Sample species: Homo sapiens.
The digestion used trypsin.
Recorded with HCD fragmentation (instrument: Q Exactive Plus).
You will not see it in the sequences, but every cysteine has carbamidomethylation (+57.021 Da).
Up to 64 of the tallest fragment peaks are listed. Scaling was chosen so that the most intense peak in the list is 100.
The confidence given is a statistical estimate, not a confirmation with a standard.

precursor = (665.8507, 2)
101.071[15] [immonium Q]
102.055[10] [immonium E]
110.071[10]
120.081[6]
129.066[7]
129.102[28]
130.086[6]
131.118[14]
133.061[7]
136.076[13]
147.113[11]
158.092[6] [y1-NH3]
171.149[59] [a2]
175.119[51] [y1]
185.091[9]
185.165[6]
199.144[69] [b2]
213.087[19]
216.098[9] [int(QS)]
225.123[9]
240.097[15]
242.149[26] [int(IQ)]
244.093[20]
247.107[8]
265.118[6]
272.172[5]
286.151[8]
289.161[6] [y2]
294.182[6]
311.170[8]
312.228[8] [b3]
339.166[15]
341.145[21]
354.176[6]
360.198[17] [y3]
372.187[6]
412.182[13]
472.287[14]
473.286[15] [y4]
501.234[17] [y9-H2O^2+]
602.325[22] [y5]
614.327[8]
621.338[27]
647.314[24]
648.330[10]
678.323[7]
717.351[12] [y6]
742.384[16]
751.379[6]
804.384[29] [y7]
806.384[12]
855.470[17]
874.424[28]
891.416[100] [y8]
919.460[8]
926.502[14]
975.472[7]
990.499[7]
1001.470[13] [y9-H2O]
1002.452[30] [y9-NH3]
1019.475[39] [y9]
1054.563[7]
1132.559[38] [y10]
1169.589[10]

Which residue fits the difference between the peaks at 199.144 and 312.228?
The two peaks differ by 113.084; this matches leucine or isoleucine (L/I), residue mass 113.084.

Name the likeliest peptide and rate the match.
{"VVIQSSDEIANR": "very high"}
Looks chimeric with: PDQALQQM[+15.9949]LDR, 2+, precursor 665.82. Ions: b2 213.087, b3 341.145, b4 412.182, y5 678.323, y6 806.384, y7 919.460, y8 990.499